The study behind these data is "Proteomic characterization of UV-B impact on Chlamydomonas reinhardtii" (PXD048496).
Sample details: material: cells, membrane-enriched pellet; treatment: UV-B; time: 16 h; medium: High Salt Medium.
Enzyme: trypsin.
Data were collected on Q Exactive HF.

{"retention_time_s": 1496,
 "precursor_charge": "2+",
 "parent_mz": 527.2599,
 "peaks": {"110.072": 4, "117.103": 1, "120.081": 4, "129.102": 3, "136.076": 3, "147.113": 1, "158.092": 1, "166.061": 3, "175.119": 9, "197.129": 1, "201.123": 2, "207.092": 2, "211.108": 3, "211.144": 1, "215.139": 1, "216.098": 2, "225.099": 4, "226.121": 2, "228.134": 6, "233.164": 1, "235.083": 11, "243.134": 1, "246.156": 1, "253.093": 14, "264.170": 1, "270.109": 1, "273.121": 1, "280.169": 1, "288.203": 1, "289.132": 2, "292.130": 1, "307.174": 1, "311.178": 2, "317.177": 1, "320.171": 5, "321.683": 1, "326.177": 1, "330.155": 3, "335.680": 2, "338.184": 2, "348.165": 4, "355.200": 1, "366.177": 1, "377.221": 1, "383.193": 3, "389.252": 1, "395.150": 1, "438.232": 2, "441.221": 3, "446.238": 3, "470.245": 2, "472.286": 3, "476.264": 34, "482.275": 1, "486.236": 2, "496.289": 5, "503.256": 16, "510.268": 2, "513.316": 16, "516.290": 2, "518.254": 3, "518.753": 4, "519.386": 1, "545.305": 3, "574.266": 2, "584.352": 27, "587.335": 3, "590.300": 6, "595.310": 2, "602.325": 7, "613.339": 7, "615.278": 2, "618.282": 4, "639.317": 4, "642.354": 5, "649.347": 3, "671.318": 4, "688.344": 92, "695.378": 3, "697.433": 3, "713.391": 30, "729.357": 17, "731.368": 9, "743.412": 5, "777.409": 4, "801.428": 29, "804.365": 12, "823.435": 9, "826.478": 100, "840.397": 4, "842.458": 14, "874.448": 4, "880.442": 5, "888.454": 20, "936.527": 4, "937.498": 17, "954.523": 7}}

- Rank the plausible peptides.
  1. (fo)-HSLPDGIMR - 0.85
2. none of these - 0.15

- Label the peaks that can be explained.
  {"175.119": "y1", "476.264": "y4", "688.344": "y6", "801.428": "y7", "888.454": "y8", "166.061": "b1", "253.093": "b2", "366.177": "b3", "158.092": "y1-NH3", "289.132": "y2-NH3", "574.266": "y5-NH3", "671.318": "y6-NH3", "235.083": "b2-H2O", "348.165": "b3-H2O", "225.099": "a2", "338.184": "a3", "518.254": "precursor-H2O++", "270.109": "internal PDG", "383.193": "internal LPDG", "110.072": "imm(H)", "518.753": "precursor-H2O++ isotope"}

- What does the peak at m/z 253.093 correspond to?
  m/z 253.093 is b2: the first 2 residues (HS), charge 1+.

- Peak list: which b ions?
  b1, b2 and b3.

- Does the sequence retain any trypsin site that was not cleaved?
  No, none.